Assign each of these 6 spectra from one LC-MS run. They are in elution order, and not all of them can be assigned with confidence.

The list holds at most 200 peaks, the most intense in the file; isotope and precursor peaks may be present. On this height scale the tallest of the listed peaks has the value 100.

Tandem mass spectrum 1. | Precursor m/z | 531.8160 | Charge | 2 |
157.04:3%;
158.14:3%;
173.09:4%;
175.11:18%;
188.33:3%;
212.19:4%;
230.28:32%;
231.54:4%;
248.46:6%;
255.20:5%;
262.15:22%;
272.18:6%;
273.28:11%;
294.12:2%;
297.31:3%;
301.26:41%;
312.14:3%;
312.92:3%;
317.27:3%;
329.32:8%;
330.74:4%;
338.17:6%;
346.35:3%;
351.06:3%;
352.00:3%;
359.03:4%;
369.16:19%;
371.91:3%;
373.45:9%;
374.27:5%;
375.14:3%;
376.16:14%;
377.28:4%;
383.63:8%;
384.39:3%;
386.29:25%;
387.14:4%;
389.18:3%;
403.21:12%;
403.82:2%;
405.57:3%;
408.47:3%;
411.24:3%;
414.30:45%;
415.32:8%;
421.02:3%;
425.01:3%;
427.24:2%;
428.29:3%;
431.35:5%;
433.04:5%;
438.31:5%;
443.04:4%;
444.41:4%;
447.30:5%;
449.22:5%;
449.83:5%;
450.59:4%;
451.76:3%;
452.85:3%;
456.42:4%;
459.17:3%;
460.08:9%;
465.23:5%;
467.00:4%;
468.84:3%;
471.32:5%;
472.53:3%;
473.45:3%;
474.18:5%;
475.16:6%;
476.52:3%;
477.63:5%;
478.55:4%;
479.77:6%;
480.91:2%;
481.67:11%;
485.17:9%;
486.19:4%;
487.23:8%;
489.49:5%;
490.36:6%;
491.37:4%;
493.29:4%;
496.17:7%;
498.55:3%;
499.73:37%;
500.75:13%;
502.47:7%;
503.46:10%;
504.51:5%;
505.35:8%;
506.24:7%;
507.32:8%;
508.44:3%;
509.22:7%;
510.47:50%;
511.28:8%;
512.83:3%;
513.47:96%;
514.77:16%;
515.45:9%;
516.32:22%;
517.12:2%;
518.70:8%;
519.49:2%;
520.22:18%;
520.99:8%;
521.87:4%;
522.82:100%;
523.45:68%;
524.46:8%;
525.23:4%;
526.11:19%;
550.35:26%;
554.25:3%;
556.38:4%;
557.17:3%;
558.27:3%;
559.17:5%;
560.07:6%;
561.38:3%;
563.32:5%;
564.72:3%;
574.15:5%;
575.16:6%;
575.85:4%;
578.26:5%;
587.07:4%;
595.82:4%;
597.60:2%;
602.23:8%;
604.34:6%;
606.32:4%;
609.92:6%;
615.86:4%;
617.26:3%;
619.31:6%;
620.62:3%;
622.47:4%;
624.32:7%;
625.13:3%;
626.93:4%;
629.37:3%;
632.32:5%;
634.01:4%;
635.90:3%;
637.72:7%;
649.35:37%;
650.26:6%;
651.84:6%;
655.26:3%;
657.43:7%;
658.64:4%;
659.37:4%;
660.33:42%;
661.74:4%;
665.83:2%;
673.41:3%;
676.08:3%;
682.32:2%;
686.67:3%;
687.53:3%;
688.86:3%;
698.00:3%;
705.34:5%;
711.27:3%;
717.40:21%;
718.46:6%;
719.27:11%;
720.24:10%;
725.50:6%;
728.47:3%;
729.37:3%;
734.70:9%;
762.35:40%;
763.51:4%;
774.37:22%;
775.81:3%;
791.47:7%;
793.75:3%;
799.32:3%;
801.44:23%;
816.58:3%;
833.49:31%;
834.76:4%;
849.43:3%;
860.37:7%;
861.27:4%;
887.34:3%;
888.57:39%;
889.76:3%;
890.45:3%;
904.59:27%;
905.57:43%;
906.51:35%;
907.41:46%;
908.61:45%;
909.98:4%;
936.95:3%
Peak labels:
m/z 175.11: y1
m/z 273.28: a1
m/z 301.26: b1
m/z 386.29: a2
m/z 403.21: y4
m/z 414.30: b2
m/z 415.32: b2 isotope
m/z 513.47: b3
m/z 522.82: precursor-H2O 2+
m/z 550.35: y5
m/z 649.35: y6
m/z 650.26: y6 isotope
m/z 660.33: b4
m/z 717.40: b5
m/z 718.46: b5 isotope
m/z 762.35: y7
m/z 763.51: y7 isotope
m/z 774.37: b6
m/z 888.57: b7
m/z 889.76: b7 isotope
Proposed sequence: [TMT6plex]-ALVFGGNR (probable)
Precursor mass error: -1.0 ppm; Observed mass: 1061.617 Da

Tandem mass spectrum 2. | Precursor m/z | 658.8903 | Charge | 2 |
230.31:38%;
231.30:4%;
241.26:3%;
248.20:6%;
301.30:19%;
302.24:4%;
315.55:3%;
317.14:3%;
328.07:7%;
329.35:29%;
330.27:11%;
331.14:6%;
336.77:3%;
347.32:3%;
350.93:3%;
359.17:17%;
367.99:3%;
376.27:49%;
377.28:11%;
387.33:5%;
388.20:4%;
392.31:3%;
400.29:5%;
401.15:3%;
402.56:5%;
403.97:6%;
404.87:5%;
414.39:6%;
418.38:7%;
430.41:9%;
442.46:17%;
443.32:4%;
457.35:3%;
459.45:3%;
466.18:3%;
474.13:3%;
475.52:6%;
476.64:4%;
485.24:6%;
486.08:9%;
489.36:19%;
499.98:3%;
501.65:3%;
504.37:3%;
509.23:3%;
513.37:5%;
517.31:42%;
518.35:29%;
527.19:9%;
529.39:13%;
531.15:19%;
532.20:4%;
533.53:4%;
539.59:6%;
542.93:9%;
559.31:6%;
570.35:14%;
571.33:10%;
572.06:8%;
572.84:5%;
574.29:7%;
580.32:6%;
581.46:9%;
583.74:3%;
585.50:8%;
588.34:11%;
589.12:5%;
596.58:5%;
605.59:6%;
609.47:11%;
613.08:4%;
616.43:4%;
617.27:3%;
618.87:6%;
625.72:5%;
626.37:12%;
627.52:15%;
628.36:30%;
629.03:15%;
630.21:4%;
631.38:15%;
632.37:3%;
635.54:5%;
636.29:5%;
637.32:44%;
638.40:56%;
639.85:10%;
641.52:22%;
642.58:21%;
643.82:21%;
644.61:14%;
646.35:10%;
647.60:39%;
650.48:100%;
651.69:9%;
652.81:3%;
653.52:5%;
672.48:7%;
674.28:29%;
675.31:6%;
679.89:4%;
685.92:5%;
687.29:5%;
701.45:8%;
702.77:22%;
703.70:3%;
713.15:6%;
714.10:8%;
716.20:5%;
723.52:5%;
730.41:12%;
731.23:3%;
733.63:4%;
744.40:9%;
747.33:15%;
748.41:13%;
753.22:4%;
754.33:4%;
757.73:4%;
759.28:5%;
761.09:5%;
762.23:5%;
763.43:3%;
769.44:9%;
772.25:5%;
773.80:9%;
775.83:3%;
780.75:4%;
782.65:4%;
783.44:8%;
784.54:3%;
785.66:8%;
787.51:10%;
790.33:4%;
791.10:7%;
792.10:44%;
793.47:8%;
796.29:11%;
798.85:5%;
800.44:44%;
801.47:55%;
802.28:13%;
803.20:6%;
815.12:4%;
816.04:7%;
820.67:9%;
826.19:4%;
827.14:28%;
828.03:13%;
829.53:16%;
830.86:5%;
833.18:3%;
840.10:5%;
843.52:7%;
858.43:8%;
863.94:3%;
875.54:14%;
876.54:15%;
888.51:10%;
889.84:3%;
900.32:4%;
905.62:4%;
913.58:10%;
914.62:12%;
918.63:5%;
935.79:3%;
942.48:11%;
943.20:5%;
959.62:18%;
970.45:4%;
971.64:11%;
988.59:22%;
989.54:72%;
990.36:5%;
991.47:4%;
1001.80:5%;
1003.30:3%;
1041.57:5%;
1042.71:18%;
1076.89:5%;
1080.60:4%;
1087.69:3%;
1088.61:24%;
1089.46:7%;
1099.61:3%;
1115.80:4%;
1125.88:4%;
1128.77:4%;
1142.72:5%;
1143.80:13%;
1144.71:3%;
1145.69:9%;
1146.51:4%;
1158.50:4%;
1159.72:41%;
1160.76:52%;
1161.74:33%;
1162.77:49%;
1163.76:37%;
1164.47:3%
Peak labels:
m/z 301.30: a1
m/z 329.35: b1
m/z 347.32: y3
m/z 414.39: a2
m/z 442.46: b2
m/z 443.32: b2 isotope
m/z 517.31: y5
m/z 570.35: b3
m/z 646.35: y6
m/z 653.52: b4-H2O
m/z 730.41: y7-NH3
m/z 731.23: y7-NH3 isotope
m/z 747.33: y7
m/z 783.44: b5-NH3
m/z 784.54: b5-NH3 isotope
m/z 800.44: b5
m/z 875.54: y8
m/z 913.58: b6
m/z 988.59: y9
m/z 1041.57: b8
m/z 1142.72: b9
Proposed sequence: [TMT6plex]-VLQTELGATR (probable)
Precursor mass error: -0.2 ppm; Observed mass: 1315.766 Da

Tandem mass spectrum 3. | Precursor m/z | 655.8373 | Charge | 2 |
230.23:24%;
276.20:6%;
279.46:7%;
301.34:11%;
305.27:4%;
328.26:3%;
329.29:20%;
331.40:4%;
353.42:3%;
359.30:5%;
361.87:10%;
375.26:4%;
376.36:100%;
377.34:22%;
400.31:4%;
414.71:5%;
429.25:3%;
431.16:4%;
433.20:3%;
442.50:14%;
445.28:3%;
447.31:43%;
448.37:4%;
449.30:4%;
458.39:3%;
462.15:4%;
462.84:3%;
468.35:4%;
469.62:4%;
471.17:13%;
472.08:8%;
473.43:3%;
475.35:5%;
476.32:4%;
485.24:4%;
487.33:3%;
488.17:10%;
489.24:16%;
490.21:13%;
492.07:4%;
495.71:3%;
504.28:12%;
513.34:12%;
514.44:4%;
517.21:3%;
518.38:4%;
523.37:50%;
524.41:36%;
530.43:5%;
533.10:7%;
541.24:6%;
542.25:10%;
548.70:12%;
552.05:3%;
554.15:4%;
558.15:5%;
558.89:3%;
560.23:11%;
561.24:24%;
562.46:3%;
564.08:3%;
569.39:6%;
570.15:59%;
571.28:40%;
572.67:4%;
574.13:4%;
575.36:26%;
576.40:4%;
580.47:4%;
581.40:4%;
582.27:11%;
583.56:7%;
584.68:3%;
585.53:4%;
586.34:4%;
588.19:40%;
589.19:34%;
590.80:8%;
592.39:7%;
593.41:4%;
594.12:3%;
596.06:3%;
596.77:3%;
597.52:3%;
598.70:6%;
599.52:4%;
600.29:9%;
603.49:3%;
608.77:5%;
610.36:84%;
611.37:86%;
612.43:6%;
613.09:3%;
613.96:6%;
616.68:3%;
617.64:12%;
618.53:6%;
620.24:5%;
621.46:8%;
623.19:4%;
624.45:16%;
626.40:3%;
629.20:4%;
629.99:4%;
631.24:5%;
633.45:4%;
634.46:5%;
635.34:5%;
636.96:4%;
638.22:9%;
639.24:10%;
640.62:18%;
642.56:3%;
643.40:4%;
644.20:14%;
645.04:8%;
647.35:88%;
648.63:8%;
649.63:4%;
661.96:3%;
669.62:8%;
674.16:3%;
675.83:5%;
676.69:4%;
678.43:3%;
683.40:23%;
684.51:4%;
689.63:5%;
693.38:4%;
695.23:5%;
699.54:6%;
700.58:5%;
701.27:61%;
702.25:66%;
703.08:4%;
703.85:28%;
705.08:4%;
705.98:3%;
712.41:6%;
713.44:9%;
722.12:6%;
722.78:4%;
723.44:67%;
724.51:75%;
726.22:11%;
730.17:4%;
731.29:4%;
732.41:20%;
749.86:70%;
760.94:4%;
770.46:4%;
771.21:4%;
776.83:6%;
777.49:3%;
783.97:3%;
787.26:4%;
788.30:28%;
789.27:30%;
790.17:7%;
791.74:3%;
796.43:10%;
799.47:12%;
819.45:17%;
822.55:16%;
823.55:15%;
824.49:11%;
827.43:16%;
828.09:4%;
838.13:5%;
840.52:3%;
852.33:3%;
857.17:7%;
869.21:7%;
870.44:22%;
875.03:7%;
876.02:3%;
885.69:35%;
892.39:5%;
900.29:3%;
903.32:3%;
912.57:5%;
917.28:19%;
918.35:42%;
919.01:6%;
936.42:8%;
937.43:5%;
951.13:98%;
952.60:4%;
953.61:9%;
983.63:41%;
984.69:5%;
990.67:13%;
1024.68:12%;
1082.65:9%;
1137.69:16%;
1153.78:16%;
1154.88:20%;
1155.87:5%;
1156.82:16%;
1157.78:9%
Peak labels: -
Proposed sequence: unknown
Observed mass: 1309.660 Da

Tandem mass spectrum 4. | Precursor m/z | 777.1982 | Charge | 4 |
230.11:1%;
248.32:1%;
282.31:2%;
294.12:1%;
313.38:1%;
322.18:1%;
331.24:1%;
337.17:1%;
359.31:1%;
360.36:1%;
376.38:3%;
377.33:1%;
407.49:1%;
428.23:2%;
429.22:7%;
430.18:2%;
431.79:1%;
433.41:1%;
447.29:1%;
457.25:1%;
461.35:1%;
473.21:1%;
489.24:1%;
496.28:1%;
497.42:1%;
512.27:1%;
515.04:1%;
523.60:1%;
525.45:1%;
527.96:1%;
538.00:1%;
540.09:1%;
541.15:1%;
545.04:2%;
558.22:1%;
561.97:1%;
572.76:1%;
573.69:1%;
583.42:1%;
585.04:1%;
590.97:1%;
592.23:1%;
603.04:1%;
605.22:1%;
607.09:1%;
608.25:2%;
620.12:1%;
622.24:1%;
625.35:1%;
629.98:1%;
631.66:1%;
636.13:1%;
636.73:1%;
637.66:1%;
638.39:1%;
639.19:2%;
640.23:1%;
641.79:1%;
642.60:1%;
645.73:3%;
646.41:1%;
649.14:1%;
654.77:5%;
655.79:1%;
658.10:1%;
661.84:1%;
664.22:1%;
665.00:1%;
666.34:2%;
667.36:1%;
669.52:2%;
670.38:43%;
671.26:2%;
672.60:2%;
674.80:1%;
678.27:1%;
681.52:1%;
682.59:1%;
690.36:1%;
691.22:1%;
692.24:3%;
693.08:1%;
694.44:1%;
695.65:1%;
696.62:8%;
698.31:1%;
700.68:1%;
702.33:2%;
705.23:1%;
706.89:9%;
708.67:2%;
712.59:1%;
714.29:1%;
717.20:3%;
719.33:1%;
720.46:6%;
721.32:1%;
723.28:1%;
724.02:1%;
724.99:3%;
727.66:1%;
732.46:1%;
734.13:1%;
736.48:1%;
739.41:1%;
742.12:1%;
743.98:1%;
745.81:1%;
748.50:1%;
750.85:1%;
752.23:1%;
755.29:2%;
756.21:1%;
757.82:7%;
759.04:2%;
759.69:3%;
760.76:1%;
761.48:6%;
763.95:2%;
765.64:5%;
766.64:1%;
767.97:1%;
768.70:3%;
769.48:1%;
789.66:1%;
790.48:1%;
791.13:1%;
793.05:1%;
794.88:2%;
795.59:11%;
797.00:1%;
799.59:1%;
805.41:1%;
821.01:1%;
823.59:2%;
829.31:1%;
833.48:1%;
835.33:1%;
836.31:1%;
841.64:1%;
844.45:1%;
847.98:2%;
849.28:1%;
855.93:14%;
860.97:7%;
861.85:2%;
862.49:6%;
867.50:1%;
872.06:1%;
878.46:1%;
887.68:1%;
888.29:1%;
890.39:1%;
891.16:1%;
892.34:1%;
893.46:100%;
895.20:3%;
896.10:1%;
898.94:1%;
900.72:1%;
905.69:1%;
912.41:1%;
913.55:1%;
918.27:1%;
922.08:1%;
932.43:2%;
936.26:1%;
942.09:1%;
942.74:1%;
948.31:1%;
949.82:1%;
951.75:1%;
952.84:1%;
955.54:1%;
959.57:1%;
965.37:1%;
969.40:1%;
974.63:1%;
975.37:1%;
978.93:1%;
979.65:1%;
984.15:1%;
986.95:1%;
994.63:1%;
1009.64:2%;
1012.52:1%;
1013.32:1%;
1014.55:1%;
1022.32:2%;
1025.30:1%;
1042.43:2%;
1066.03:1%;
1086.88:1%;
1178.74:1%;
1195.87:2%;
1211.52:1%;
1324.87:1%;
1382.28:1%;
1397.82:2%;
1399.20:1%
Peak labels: -
Proposed sequence: no confident match
Observed mass: 3104.764 Da

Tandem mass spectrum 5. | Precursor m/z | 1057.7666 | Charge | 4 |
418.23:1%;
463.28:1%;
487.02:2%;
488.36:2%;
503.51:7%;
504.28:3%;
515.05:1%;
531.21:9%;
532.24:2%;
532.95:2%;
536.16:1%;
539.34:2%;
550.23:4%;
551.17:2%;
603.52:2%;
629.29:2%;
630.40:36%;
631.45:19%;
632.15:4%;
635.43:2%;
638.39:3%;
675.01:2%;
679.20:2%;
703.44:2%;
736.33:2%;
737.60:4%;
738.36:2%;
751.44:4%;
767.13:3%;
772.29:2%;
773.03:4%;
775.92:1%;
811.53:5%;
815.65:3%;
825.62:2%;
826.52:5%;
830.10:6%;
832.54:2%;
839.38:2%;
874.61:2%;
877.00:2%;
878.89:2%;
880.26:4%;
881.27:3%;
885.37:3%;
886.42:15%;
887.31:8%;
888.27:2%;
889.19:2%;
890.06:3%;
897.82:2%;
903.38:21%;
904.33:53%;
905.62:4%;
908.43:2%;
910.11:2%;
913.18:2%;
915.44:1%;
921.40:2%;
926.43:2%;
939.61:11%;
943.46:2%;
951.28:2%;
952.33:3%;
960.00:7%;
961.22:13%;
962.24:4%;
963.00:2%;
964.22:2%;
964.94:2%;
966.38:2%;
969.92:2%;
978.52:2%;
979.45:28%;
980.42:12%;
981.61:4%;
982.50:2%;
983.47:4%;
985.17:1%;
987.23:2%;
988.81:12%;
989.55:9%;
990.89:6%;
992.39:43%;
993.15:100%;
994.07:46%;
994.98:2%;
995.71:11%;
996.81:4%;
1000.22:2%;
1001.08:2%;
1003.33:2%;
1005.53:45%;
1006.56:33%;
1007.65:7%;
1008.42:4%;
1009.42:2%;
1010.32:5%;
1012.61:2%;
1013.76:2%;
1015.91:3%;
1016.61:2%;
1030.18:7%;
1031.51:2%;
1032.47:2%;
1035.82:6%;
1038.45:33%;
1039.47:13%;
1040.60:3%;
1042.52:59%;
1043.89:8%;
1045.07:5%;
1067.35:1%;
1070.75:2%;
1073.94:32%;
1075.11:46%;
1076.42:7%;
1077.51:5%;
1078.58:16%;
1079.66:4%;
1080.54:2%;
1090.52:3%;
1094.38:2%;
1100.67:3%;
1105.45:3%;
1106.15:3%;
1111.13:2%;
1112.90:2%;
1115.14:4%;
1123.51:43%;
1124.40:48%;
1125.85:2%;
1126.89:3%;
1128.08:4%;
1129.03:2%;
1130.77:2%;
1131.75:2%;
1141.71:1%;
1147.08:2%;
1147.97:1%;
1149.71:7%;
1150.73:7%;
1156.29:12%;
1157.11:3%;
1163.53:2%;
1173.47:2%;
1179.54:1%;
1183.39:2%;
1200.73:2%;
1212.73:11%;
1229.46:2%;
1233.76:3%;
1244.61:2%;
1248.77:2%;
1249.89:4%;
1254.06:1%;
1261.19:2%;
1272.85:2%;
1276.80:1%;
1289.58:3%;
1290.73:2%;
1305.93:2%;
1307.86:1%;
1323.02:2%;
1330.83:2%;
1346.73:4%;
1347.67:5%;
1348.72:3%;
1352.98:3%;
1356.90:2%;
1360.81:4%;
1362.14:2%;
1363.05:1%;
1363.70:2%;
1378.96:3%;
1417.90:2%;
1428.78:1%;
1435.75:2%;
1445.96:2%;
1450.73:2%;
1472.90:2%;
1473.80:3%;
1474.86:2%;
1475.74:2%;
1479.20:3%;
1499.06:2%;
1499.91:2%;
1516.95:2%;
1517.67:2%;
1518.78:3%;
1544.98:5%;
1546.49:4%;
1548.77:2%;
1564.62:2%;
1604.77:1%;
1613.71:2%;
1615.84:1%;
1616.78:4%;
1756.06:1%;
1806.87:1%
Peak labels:
m/z 531.21: b3
m/z 550.23: y5
m/z 551.17: y5 isotope
m/z 630.40: b4
m/z 631.45: b4 isotope
m/z 886.42: y17 2+
m/z 903.38: b14 2+
m/z 988.81: b16 2+
m/z 992.39: y19 2+
m/z 1005.53: y9
m/z 1006.56: y9 isotope
m/z 1123.51: b19 2+
m/z 1473.80: b11
m/z 1474.86: b11 isotope
Proposed sequence: [TMT6plex]-GMIVPC[Carbamidomethyl]QESELANFLGVAVPDPPESGAEVPATWSC[Carbamidomethyl]AGR (probable)
Precursor mass error: +2.2 ppm; Observed mass: 4227.037 Da

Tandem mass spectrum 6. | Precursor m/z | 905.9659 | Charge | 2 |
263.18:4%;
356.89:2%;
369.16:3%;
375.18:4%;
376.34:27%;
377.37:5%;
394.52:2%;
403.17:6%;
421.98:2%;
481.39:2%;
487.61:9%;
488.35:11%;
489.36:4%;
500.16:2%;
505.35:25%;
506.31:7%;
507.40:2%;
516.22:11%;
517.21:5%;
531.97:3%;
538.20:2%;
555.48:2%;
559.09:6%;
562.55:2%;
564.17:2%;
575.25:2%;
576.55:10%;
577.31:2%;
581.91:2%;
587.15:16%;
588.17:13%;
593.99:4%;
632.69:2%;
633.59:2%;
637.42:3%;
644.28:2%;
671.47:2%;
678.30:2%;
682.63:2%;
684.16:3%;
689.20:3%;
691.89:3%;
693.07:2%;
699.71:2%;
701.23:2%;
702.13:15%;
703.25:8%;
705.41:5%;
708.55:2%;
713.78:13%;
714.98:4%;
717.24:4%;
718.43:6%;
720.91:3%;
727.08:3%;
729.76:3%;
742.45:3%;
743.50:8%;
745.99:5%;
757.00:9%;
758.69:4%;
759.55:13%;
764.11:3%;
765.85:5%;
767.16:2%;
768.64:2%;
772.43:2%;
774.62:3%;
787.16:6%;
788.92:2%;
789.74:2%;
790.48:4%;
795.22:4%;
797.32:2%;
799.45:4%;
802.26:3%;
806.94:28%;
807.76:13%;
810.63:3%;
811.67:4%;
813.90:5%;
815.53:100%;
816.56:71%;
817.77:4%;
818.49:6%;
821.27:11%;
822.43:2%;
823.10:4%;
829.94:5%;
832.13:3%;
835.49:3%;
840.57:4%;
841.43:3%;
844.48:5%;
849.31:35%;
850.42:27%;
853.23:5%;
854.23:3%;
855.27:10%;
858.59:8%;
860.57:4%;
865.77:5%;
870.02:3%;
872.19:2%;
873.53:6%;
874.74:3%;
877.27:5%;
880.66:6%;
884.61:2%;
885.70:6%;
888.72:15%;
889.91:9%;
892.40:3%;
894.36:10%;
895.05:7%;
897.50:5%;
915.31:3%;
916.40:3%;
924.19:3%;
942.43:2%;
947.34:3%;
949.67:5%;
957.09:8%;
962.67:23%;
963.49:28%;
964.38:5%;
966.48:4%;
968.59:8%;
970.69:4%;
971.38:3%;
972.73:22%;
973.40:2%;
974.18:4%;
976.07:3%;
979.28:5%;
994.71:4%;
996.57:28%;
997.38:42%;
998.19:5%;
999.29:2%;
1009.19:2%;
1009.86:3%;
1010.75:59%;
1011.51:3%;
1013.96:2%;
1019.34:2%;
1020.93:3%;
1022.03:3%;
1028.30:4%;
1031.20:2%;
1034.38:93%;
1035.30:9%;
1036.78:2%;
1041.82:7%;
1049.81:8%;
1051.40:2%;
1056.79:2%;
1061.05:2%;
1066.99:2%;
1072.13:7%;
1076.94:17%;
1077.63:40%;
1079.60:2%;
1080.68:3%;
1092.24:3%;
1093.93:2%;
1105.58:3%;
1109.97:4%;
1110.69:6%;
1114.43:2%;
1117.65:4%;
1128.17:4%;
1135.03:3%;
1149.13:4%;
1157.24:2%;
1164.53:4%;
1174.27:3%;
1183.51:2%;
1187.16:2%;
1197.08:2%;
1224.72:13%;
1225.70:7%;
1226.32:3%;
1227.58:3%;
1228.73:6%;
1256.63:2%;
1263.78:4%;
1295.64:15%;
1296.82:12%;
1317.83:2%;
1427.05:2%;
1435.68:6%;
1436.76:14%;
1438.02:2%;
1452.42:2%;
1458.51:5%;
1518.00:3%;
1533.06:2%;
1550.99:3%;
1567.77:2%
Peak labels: -
Proposed sequence: unassigned
Observed mass: 1809.917 Da

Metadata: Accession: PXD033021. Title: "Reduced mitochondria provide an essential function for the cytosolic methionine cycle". The material is from Paratrimastix pyriformis. Recorded for this sample: material: cells; tmt channels: differential centrifugation subcellular fractions (LOPIT). Enzyme: trypsin. Instrument: Orbitrap Fusion; fragmentation: CID. MS2 resolution: low (0.5 m/z tolerance).